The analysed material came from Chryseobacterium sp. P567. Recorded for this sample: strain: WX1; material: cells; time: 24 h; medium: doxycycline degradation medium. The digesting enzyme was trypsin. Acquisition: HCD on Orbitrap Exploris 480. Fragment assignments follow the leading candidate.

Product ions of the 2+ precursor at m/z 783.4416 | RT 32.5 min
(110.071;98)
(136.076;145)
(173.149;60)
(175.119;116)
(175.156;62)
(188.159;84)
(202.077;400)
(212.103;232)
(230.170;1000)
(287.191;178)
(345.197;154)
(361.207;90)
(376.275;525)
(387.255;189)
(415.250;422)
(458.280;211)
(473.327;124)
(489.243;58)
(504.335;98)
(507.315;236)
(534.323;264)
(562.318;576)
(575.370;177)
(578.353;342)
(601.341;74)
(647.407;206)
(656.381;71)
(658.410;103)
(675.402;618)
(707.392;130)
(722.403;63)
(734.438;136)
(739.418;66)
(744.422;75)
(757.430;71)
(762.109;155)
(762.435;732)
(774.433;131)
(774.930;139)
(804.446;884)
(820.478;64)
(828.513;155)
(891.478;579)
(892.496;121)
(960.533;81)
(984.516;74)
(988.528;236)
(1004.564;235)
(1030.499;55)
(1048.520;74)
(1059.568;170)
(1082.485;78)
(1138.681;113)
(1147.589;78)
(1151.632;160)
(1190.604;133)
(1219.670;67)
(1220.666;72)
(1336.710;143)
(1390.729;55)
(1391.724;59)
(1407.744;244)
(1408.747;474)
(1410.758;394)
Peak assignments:
  376.28 y(1)+ +K[+229.1629]
  507.32 y(2)+ +M
  578.35 y(3)+ +A
  707.39 y(4)+ +E
  804.45 y(5)+ +P
  891.48 y(6)+ +S
  1004.56 y(7)+ +L
  1151.63 y(8)+ +F
  287.19 b(1)+ +[+229.1629]-G
  415.25 b(2)+ +Q
  562.32 b(3)+ +F
  675.40 b(4)+ +L
  762.44 b(5)+ +S
  988.53 b(7)+ +PE
  1059.57 b(8)+ +A
  1190.60 b(9)+ +M
  744.42 b(5)-H2O+
  387.26 a(2)+
  534.32 a(3)+
  647.41 a(4)+
  734.44 a(5)+
  960.53 a(7)+
  774.43 parent-H2O++
  774.93 parent-NH3++
  230.17 intact tag
Match: [+229.1629]-GQFLSPEAMK[+229.1629]
Confidence: very high, 99%
Not ruled out: none
Mods: a TMT 6/10/11-plex tag on the N-terminus and a TMT 6/10/11-plex tag on K10
Matched intensity: 62%
Observed mass: 1564.869 Da
Probably co-isolated: [+229.1629]-LDPTTM[+15.9949]GSVPNVGLM[+15.9949]AQK[+229.1629] (3+), giving b(2)+ 458.28, y(2)+ 504.34, y(3)+ 575.37, b(4)+ 656.38, y(4)+ 722.40, b(5)+ 757.43, b(8)+ 1048.52, b(9)+ 1147.59